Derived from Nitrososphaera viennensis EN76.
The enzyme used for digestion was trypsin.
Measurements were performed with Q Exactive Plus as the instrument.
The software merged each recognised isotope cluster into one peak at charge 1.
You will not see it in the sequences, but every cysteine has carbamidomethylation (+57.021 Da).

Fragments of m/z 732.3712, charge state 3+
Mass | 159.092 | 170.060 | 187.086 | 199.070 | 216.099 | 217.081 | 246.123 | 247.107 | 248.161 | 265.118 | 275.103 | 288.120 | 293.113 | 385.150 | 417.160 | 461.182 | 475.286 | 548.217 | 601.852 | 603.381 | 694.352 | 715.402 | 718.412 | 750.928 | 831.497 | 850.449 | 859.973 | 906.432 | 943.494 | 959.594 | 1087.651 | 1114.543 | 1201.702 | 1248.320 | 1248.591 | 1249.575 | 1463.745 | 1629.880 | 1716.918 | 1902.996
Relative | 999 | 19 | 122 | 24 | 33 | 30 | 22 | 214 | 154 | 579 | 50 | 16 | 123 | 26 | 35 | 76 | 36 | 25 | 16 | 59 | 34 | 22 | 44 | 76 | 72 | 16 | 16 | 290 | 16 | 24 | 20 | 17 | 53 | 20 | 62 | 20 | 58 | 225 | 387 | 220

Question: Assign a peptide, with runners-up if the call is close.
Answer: {"EYWSEAEVNQKLDKNITK": "secure, 99%"}

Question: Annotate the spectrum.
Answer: 159.092 (W immonium); 265.118 (a2); 1716.918 (y15); 1629.880 (y14); 1902.996 (y16); 248.161 (y2); 293.113 (b2); 750.928 (y13++); 461.182 (b3-H2O); 831.497 (y7); 603.381 (y5); 1201.702 (y10); 275.103 (b2-H2O); 718.412 (y6); 475.286 (y4); 417.160 (internal SEAE); 217.081 (internal SE); 548.217 (b4-H2O); 959.594 (y8); 199.070 (internal SE-H2O); 715.402 (y12++); 1087.651 (y9); 288.120 (internal SEA); 850.449 (y15-NH3++); 943.494 (y16-NH3++)

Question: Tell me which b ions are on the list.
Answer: b2.

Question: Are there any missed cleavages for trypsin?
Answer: The count is 2, after K11 and K14.

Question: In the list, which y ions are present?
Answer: y2, y4, y5, y6, y7, y8, y9, y10, y12, y13, y14, y15 and y16.

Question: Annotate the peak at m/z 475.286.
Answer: For m/z 475.286, the assignment is y4: the last 4 residues (NITK), charge 1+.